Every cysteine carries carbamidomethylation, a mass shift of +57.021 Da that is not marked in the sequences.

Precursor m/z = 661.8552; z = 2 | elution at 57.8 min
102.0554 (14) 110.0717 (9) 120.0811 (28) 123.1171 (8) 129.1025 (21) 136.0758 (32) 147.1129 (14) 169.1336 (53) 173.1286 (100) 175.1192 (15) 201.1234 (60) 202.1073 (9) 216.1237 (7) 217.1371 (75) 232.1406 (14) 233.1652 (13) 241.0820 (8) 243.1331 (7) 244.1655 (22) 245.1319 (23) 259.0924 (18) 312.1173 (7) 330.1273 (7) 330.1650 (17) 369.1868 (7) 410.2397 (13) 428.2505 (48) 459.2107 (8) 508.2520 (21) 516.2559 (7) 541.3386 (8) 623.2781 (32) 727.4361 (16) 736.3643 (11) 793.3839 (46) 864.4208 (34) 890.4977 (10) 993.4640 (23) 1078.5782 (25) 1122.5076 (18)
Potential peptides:
- IMSTYSVIPSPK | 99%
Formula: C60H99N13O18S | Error: +0.5 ppm | Matched intensity: 34% | Cleavages seen: 7 of 11 | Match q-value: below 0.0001 | Protein match: Tubulin beta chain (TUB, D8LIS2) | Precursor neutral mass: 1321.696 Da | Residues whose order the peaks leave open: I1-M2, S3-T4, S6-V7, P9-S10
Peak assignments:
m/z 217.14: a2
m/z 428.25: y4
m/z 136.08: Imm-Y
m/z 1078.58: y10
m/z 245.13: b2
m/z 244.17: y2
m/z 129.10: y1-H2O
m/z 727.44: y7
m/z 147.11: y1
m/z 410.24: y4-H2O
m/z 890.50: y8
m/z 541.34: y5
Probably co-isolated: SLEEAGIDFEGR, charge 2, m/z 661.82; its peaks: y1 175.12, b2 201.12, y2 232.14, b3 330.17, b4 459.21, y4 508.25, y5 623.28, y6 736.36, y7 793.38, y8 864.42, y9 993.46, y10 1122.51

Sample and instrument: Derived from Ectocarpus siliculosus. Sample conditions: strain: Ec32; material: histones from isolated nuclei; extract: acid-extracted histones, SDS-PAGE gel band, protease digest. Protease: trypsin. For these measurements the instrument was Q Exactive HF-X and fragmentation was done by HCD.